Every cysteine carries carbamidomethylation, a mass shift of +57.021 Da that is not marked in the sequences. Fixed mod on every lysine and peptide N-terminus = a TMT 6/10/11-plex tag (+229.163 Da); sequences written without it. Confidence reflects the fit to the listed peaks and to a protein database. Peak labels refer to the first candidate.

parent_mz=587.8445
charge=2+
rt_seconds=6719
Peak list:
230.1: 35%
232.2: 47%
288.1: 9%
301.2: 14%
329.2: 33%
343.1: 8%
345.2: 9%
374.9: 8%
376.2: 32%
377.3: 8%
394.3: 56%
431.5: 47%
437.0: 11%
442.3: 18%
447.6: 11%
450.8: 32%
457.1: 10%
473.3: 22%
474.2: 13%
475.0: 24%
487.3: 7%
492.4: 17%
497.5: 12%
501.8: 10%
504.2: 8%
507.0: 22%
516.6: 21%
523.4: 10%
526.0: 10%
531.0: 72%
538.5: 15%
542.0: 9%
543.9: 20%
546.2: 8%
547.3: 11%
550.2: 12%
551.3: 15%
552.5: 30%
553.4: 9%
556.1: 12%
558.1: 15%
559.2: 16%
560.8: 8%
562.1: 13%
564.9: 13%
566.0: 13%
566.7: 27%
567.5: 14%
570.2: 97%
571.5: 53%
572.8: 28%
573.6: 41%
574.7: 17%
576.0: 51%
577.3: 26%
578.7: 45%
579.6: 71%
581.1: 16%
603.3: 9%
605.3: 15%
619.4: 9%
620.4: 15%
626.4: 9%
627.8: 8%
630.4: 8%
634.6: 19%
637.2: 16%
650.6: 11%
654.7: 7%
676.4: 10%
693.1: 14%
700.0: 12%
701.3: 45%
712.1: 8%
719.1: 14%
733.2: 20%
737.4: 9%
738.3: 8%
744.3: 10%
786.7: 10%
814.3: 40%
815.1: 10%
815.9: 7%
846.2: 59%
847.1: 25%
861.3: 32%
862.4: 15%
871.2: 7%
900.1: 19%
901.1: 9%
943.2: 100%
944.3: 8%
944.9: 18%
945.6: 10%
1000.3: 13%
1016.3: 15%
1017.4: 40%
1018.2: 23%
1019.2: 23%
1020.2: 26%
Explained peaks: y_2 = 232.2, a_1 = 301.2, b_1 = 329.2, b_2 = 442.3, b_3 = 570.2, precursor-H2O^2 = 578.7, y_5 = 605.3, b_4 = 701.3, y_6 = 733.2, b_5 = 814.3, b_5 iso1 = 815.1, y_7 = 846.2, y_7 iso1 = 847.1, b_6 = 943.2, b_6 iso1 = 944.3, b_7 = 1000.3
Proposed sequence: VLQMLEGR, confident, 99%
Elemental formula: C48[13C]4H92N13[15N]O14S | Calculated monoisotopic mass: 1173.6743 Da | Explained intensity: 28%

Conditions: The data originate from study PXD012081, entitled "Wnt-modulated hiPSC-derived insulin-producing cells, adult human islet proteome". Sample origin: Homo sapiens. The sample: run type: fraction series; material: hiPSC-derived pancreatic endocrine cells and adult pancreatic islets (mixed in TMT pool); extract: basic pH reversed-phase peptide fraction. Digestion enzyme: trypsin. Instrument = Orbitrap Fusion; fragmentation = CID. Expect fragment mass errors of up to 0.5 m/z.